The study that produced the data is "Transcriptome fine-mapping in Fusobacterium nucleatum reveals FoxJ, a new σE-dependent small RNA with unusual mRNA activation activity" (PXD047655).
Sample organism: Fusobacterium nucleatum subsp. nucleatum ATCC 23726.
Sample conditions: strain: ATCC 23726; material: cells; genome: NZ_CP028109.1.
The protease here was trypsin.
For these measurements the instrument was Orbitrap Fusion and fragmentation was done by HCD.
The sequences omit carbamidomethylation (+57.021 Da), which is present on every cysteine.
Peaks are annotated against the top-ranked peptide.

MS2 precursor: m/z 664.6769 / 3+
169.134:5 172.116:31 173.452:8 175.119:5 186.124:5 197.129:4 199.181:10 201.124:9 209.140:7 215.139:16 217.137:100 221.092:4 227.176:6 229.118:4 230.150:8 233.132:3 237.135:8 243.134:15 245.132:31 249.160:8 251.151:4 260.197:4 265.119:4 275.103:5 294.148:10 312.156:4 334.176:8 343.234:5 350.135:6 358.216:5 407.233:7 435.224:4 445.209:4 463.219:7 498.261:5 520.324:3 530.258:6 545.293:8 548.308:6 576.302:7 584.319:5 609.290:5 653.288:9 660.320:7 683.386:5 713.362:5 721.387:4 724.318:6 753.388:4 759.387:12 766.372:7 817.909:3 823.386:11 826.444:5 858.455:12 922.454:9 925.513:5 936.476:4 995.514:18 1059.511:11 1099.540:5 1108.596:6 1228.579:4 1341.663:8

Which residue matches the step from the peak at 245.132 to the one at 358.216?
A residue mass of 113.084, that of leucine or isoleucine (L/I), matches the observed gap of 113.084.

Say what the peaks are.
y2 +M[Oxidation]K = 294.148; y3 +L = 407.233; y5 +SD = 609.290; y6 +D = 724.318; y7 +V = 823.386; y8 +V = 922.454; y9 +H = 1059.511; y9++ = 530.258; y13++ = 753.388; y14++ +E = 817.909; b2 +ML = 245.132; b3 +L = 358.216; y2-CH4SO = 230.150; y3-CH4SO = 343.234; y5-CH4SO = 545.293; y6-CH4SO = 660.320; y7-CH4SO = 759.387; y8-CH4SO = 858.455; y9-CH4SO = 995.514; y9-CH4SO++ = 498.261; y10-CH4SO = 1108.596; y13-CH4SO++ = 721.387; a2 = 217.137; internal YGL = 334.176; internal EYG = 350.135; internal LEYG = 463.219

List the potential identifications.
MLLEYGLIHVVDSDLM[Oxidation]K
How sure: 99%

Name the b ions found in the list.
b2 and b3.

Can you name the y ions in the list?
y2, y3, y5, y6, y7, y8, y9, y13 and y14.

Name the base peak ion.
The annotation at m/z 217.137 is a2, which stands for the first 2 residues (ML), charge 1+, minus CO.